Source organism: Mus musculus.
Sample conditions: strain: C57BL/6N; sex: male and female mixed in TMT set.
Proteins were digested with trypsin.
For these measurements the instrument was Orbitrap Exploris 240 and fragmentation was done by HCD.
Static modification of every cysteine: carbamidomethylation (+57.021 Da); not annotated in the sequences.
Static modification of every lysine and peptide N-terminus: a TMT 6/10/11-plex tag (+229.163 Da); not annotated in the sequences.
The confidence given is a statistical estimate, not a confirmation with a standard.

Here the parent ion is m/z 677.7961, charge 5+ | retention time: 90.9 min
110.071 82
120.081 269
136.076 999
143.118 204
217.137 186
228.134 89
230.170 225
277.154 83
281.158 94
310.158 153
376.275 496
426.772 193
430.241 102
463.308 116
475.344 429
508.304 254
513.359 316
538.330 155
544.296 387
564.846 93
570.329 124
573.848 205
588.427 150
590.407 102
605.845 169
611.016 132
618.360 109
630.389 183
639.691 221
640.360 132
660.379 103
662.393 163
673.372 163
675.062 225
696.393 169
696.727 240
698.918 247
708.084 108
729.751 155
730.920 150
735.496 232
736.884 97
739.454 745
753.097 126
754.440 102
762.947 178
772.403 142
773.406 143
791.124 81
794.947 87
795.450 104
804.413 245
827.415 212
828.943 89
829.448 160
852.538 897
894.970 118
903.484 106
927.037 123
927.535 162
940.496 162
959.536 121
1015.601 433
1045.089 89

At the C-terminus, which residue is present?
K, lysine.

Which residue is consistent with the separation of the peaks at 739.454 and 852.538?
Observed difference: 113.084. Matching residue: leucine or isoleucine (L/I). Residue mass: 113.084.

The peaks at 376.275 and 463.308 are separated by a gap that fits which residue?
Observed 87.033, residue mass 87.032, matched to serine (S).

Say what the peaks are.
376.275  y1
463.308  y2
570.329  y6^2+
605.845  y7^2+
662.393  y8^2+
730.920  y9^2+
794.947  y10^2+
639.691  y14^3+
696.393  y16^3+
753.097  y18^3+
513.359  b3
739.454  b5
852.538  b6
1015.601  b7
281.158  y3-NH3^2+
538.330  y6-CH4SO^2+
573.848  y7-CH4SO^2+
630.389  y8-CH4SO^2+
698.918  y9-CH4SO^2+
762.947  y10-CH4SO^2+
228.134  int(AVG)
277.154  int(LY)
110.071  immonium H
136.076  immonium Y
230.170  tag ion
696.727  y16^3+ iso1
795.450  y10^2+ iso1

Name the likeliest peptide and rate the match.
{"IVAPELYIAVGISGAIQHLAGM[Oxidation]KDSK": "confident, 99%"}

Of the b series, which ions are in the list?
b3, b5, b6 and b7.

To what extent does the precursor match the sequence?
The computed m/z is 677.7965; the error is therefore -0.5 ppm.